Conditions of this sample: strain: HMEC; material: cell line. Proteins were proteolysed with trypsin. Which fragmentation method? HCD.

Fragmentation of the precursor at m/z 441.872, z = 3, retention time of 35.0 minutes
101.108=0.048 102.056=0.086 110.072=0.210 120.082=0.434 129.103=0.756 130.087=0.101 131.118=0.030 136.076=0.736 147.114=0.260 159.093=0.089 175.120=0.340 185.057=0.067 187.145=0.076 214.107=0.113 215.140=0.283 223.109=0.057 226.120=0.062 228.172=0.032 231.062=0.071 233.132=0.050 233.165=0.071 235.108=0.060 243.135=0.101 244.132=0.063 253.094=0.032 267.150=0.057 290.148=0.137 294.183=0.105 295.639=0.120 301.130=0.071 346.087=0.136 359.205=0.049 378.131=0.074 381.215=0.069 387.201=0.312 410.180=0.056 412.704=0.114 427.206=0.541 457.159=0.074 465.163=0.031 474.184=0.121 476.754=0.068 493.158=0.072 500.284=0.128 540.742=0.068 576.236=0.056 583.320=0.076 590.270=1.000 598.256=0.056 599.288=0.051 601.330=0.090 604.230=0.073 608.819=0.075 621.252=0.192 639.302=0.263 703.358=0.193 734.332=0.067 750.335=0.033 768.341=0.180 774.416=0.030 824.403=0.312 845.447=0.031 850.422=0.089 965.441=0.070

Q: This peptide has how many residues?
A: Peptide length = 10 residues.

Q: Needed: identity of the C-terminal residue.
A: The residue is arginine (R).

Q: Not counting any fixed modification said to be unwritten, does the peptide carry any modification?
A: Yes, as follows: deamidation on N3.

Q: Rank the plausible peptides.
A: KDN(deam)DFIYHDR
Match confidence: 99%
Competing matches: n/a

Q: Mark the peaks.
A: y1 +R 175.120, y2 +D 290.148, y3 +H 427.206, y3(2+) 214.107, y4 +Y 590.270, y4(2+) 295.639, y5 +I 703.358, y6 +F 850.422, y8(2+) +N(deam)D 540.742, y9(2+) +D 598.256, b2 +KD 244.132, b4 +N(deam)D 474.184, b5 +F 621.252, b6 +I 734.332, y3-NH3 410.180, b2-H2O 226.120, b4-NH3 457.159, b5-NH3 604.230, a1 101.108, DN(deam) internal 231.062, HD internal 253.094, YH internal 301.130, DN(deam)D internal 346.087, N(deam)DF internal 378.131, DN(deam)DF internal 493.158, imm. H 110.072, imm. F 120.082, imm. Y 136.076

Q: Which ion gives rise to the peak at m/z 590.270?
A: The ion y4 accounts for m/z 590.270: the last 4 residues (YHDR), charge 1+.

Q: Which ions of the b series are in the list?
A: b2, b4, b5 and b6.